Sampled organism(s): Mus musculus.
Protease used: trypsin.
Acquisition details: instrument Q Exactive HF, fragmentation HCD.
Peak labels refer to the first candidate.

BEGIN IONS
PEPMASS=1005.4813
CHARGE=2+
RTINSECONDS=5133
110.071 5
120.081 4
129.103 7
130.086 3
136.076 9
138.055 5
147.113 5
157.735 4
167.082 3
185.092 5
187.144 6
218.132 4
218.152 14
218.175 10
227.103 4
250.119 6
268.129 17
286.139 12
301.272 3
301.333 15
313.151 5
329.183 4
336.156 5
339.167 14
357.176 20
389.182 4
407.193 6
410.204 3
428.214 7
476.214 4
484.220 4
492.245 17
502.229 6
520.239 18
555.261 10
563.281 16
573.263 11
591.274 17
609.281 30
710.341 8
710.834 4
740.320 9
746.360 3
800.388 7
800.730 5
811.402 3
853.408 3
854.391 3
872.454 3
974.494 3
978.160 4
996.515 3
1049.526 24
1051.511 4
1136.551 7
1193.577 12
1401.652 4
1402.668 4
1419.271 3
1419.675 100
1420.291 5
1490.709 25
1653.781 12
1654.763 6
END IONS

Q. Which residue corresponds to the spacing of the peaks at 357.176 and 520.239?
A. That is a gap of 163.063, so it matches tyrosine (Y) (residue mass 163.063).

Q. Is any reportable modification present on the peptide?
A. None to report.

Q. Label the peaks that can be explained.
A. [(609.281, "y(5)"), (740.320, "y(6) +M"), (853.408, "y(7) +L"), (1049.526, "y(9) +PV"), (1136.551, "y(10) +S"), (1193.577, "y(11) +G"), (1419.675, "y(13) +PE"), (710.341, "y(13)^2"), (1490.709, "y(14) +A"), (1653.781, "y(15) +Y"), (185.092, "b(2) +PS"), (286.139, "b(3) +T"), (357.176, "b(4) +A"), (520.239, "b(5) +Y"), (591.274, "b(6) +A"), (854.391, "y(16)-NH3^2"), (167.082, "b(2)-H2O"), (268.129, "b(3)-H2O"), (339.167, "b(4)-H2O"), (502.229, "b(5)-H2O"), (573.263, "b(6)-H2O"), (329.183, "a(4)"), (492.245, "a(5)"), (563.281, "a(6)"), (227.103, "int PE"), (336.156, "int TAY"), (407.193, "int TAYA"), (136.076, "Y immonium")]

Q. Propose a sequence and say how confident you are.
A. PSTAYAPEGSPVLMPAYCR
Confidence: secure, 99%

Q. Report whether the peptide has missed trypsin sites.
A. Count: 0.

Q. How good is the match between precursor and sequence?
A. The error is +4.7 ppm relative to the theoretical m/z of 1005.4766.

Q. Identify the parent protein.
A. Oxaloacetate tautomerase FAHD1, mitochondrial (Fahd1, Q8R0F8), residues 45 to 63.